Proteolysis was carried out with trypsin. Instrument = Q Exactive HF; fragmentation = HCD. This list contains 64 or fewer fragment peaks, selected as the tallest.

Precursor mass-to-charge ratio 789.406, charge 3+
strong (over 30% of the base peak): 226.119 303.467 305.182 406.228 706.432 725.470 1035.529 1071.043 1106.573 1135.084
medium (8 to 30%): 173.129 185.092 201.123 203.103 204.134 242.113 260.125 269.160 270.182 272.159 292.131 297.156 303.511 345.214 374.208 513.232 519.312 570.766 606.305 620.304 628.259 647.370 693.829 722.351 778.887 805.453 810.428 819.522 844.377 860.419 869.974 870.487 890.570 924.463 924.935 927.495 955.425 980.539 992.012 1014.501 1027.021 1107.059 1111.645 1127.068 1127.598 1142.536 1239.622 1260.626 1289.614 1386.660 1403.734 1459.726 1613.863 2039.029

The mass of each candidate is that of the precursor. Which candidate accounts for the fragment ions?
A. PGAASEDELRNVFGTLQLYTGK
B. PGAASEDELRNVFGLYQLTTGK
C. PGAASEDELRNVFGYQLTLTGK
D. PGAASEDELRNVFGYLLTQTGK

B, namely PGAASEDELRNVFGLYQLTTGK.

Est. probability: 99%
Annotated peaks: 185.092: int. TT-H2O | 203.103: int. TT | 204.134: y2 | 226.119: b3 | 242.113: int. TTG-H2O | 260.125: int. TTG | 269.160: a4 | 292.131: int. YQ | 297.156: b4 | 305.182: y3 | 406.228: y4 | 513.232: b6 | 519.312: y5 | 570.766: b11^2 | 620.304: b12^2 | 628.259: b7 | 647.370: y6 | 693.829: b13^2 | 722.351: b14^2 | 778.887: b15^2 | 805.453: y14^2 | 810.428: y7 | 860.419: b16^2 | 869.974: y15^2 | 924.463: b17^2 | 927.495: y16^2 | 980.539: y9 | 992.012: y17^2 | 1027.021: y18-NH3^2 | 1035.529: y18^2 | 1071.043: y19^2 | 1106.573: y20^2 | 1127.598: y10 | 1135.084: y21^2 | 1386.660: b13